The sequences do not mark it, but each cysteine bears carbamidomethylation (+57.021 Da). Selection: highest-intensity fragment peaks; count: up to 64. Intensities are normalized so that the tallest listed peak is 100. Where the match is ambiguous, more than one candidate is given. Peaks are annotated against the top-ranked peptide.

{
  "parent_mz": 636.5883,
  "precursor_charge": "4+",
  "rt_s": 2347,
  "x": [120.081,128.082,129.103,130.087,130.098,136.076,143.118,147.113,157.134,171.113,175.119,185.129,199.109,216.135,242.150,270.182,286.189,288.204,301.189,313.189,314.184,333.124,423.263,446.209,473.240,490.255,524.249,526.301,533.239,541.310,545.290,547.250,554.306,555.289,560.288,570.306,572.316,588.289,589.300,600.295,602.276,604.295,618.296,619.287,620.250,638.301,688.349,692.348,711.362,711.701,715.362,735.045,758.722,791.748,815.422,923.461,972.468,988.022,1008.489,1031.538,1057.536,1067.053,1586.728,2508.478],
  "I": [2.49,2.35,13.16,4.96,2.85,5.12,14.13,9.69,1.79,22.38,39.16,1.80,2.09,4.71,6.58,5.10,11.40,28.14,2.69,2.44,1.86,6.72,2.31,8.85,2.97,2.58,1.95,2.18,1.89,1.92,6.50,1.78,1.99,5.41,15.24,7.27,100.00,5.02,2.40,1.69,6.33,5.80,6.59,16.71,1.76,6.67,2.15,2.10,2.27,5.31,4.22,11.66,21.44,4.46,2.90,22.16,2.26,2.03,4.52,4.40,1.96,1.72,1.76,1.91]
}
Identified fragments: 120.08 Imm-F | 129.10 y1-18 | 130.09 y1-17 | 136.08 Imm-Y | 143.12 a2 | 147.11 y1 | 171.11 b2 | 216.14 internal-SK | 242.15 internal-AVA | 270.18 b3 | 313.19 internal-SKP | 423.26 y3 | 572.32 b12-17^2+ | 692.35 y11^2+ | 711.36 y18^3+ | 711.70 y18^3+ isotope | 735.05 y19^3+ | 758.72 y20^3+ | 791.75 y21^3+ | 815.42 y22^3+ | 1057.54 y18-18^2+
Candidates: {"VAVAAASKPHVEIRQ[Deamidated]DGDQFYIK": 0.50, "VAVAAASKPHVEIRQDGDQ[Deamidated]FYIK": 0.40}
The fragments leave the site open.
Source protein: Cellular retinoic acid-binding protein 1 (CRABP1, P29762) | Organism: Homo sapiens

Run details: Sampled organism(s): Homo sapiens. Digest: trypsin. Fragmentation used: HCD.